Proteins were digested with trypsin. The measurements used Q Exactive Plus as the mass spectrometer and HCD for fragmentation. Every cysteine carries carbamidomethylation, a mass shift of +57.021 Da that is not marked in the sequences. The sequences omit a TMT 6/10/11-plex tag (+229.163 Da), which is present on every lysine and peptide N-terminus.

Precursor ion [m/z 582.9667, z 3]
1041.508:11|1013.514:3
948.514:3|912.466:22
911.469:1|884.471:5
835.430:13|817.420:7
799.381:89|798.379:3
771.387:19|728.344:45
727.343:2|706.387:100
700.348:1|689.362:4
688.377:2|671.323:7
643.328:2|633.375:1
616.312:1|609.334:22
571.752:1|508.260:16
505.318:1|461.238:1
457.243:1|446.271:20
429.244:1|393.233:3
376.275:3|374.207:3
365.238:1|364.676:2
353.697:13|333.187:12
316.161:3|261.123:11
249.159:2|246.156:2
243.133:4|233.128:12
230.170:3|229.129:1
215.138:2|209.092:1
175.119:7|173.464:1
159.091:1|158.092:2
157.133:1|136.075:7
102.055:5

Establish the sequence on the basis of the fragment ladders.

The precursor ion at m/z 582.9667 carries charge 3+, so its neutral mass is 1745.878 Da.

y series, reading in from the C-terminus, initial value water plus a proton (19.018):
y1 175.119: +156.101 = R
y2 246.156: +71.037 = A
y3 333.187: +87.031 = S
y4 446.271: +113.084 = L/I
y5 609.334: +163.063 = Y
y6 706.387: +97.053 = P
y7 835.430: +129.043 = E
y8 948.514: +113.084 = L/I
From the last y ion up to MH+: 798.37 = a gap of unknown composition

The b-ion series, read from the N-terminus, with a start of 1.007 (one proton):
b1 393.233: +392.226 = Y with the terminal +229.16
b2 508.260: +115.027 = D
b3 671.323: +163.063 = Y
b4 728.344: +57.021 = G
b5 799.381: +71.037 = A
b6 912.466: +113.085 = L/I
b7 1041.508: +129.042 = E

YDYGALEPYISAR matches; calculated mass 1745.883 Da. The masses do not tell L from I, so that choice is not read from the ladders.

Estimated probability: 99%
Assigned peaks: y1 +R = 175.119; y2 +A = 246.156; y3 +S = 333.187; y4 +I = 446.271; y5 +Y = 609.334; y6 +P = 706.387; y6++ = 353.697; y7 +E = 835.430; y8 +L = 948.514; b1 +Y = 393.233; b2 +D = 508.260; b3 +Y = 671.323; b4 +G = 728.344; b5 +A = 799.381; b6 +L = 912.466; b7 +E = 1041.508; y1-NH3 = 158.092; y2-NH3 = 229.129; y3-NH3 = 316.161; y4-NH3 = 429.244; y6-H2O = 688.377; y6-NH3 = 689.362; y7-H2O = 817.420; a1 = 365.238; a3 = 643.328; a4 = 700.348; a5 = 771.387; a6 = 884.471; a7 = 1013.514; internal LE-CO = 215.138; internal PY-CO = 233.128; internal LE = 243.133; internal PY = 261.123; internal PYI = 374.207; internal PYIS = 461.238; immonium E = 102.055; immonium Y = 136.075; tag ion = 230.170